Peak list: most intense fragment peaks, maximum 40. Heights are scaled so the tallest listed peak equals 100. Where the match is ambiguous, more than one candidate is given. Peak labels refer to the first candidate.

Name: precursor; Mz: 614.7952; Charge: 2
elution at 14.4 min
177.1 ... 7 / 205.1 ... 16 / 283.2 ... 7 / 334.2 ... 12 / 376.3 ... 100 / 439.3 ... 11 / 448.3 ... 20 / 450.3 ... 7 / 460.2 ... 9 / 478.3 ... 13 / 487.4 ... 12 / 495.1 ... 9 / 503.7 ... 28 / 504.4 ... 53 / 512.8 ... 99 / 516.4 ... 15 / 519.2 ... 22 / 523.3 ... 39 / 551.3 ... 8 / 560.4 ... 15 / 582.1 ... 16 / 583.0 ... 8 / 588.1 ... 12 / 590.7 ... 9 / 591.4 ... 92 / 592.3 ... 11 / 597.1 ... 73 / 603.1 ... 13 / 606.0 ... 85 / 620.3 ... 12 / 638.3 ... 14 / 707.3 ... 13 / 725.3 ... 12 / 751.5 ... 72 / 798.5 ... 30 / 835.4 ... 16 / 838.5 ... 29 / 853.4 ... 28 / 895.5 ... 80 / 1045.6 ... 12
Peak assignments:
a2 177.1
b2 205.1
b3 334.2
y1 376.3
y6-18^2 439.3
y6^2 448.3
a5 450.3
b5-18 460.2
b5 478.3
y2-17 487.4
y2 504.4
y7^2 512.8
y3 591.4
y3 iso1 592.3
precursor-18^2 606.0
b6-18 620.3
b6 638.3
b7-18 707.3
b7 725.3
y4 751.5
b8-18 835.4
y5 838.5
b8 853.4
y6 895.5
Suggested sequence: GFEGSC[+57.0215]SQK[+229.1629]
Certainty: secure, 99%
Modified residues: carbamidomethylation on C6 and a TMT 6/10/11-plex tag on K9
Molecular formula: C48[13C]4H82N13[15N]O18S
Mass error: +0.1 ppm
Bond coverage: 7 of 8
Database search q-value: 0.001
Source protein: 17S U2 SnRNP complex component HTATSF1 (HTATSF1, O43719)
Protein's organism: Homo sapiens
Neutral mass: 1227.576 Da

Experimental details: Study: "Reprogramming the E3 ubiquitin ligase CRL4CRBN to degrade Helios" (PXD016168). In terms of species, the sample is from Homo sapiens. Recorded for this sample: run type: fraction series; strain: Jurkat; material: cells; health: T-cell acute lymphoblastic leukemia cell line; time: 4 hours; tmt channels: vehicle (DMSO) x3, ALV1 1 µM, ALV2 1 µM; fraction: 18. The sample was digested using trypsin. Instrument: Orbitrap Fusion Lumos; fragmentation: CID. The fragment scans are low resolution (about ±0.5 m/z).